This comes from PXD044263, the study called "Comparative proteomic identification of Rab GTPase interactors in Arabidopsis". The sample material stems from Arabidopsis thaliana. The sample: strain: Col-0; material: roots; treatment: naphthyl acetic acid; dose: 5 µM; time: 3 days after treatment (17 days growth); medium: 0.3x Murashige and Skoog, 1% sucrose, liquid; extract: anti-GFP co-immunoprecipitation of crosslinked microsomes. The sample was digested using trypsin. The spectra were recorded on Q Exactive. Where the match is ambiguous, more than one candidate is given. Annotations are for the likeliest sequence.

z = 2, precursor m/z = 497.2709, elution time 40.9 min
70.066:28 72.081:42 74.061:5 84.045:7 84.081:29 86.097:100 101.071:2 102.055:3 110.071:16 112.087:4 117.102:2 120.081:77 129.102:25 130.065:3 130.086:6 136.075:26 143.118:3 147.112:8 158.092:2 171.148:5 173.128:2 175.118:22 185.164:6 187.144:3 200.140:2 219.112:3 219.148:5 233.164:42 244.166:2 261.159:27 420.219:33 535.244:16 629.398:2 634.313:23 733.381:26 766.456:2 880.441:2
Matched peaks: 175.118 -> y1 | 420.219 -> y4 | 535.244 -> y5 | 634.313 -> y6 | 733.381 -> y7 | 261.159 -> b2 | 158.092 -> y1-NH3 | 233.164 -> a2 | 72.081 -> imm(V) | 74.061 -> imm(T) | 86.097 -> imm(L/I) | 112.087 -> imm(R-NH3) | 120.081 -> imm(F)
Putative IDs:
* LFVVDGSTR [confident]
Modifications: none
Formula: C44H72N12O14
Monoisotopic mass: 992.5291 Da
Precursor error: -1.9 ppm
Share of listed intensity explained: 69%
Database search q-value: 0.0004
Precursor neutral mass: 992.527 Da
Order not fixed by the main ion series: L1-F2, G6-T8